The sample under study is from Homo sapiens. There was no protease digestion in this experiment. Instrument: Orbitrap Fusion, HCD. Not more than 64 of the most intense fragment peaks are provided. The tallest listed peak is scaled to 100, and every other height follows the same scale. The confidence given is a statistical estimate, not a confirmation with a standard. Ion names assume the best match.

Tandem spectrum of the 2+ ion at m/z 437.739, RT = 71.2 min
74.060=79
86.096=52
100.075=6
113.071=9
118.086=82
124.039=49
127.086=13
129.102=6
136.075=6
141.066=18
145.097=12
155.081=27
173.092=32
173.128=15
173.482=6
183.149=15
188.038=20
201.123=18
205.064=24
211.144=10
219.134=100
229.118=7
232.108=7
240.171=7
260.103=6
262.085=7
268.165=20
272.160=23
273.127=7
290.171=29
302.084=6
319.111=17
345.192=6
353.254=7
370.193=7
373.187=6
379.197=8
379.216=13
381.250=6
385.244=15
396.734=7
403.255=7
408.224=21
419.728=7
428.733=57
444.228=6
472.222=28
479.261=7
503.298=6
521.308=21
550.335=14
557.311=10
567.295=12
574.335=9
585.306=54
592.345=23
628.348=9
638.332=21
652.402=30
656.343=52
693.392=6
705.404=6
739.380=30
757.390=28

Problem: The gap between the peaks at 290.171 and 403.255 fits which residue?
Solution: Taking the difference yields 113.084, in agreement with leucine or isoleucine (L/I), residue mass 113.084.

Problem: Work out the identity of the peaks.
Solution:
74.060 immonium T
86.096 immonium L/I
100.075 y1-H2O+
118.086 y1+
127.086 GP-CO internal
141.066 b2-CH4SO+
145.097 AT-CO internal
155.081 GP internal
173.092 AT internal
183.149 PL-CO internal
201.123 y2-H2O+
205.064 b2+
211.144 PL internal
219.134 y2+
262.085 b3+
268.165 GPL internal
272.160 y3-H2O+
290.171 y3+
381.250 GPLL internal
385.244 y4-H2O+
403.255 y4+
408.224 b5-CH4SO+
428.733 precursor-H2O++
444.228 a5+
472.222 b5+
521.308 b6-CH4SO+
557.311 a6+
567.295 b6-H2O+
585.306 b6+
592.345 b7-CH4SO+
628.348 a7+
638.332 b7-H2O+
652.402 y7-H2O+
656.343 b7+
693.392 b8-CH4SO+
739.380 b8-H2O+
757.390 b8+

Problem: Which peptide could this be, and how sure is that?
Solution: GM(ox)GPLLATV - very high